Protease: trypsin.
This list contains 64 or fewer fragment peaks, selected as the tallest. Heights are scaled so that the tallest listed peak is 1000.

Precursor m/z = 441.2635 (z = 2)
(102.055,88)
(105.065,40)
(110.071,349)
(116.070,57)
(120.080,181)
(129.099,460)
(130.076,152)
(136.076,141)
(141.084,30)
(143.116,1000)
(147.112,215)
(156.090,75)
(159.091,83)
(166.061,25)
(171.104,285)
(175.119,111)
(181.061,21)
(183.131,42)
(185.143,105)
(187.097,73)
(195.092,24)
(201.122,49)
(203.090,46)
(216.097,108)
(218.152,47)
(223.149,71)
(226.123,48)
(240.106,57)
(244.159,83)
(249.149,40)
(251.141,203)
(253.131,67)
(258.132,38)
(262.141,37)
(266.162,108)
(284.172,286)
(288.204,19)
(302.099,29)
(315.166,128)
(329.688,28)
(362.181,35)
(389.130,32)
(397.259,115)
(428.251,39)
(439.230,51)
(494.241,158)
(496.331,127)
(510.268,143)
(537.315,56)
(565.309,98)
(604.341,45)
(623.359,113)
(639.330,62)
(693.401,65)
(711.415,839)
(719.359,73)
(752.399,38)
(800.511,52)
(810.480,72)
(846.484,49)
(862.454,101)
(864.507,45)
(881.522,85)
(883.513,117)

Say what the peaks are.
{"y1 +K": 147.11, "y2 +H": 284.17, "y3 +I": 397.26, "y4 +V": 496.33, "y6 +SQ": 711.42, "y7 +V": 810.48, "y2-H2O": 266.16, "y6-H2O": 693.40, "a2": 143.12, "prec": 881.52, "internal-SQ": 216.10, "internal-VSQ": 315.17, "internal-SQVI": 428.25, "H immonium": 110.07}

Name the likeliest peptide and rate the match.
AVSQVIHK, very high, 99%

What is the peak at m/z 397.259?
m/z 397.259 is labelled y3, which refers to the last 3 residues (IHK), charge 1+.

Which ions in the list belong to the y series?
y1, y2, y3, y4, y6 and y7.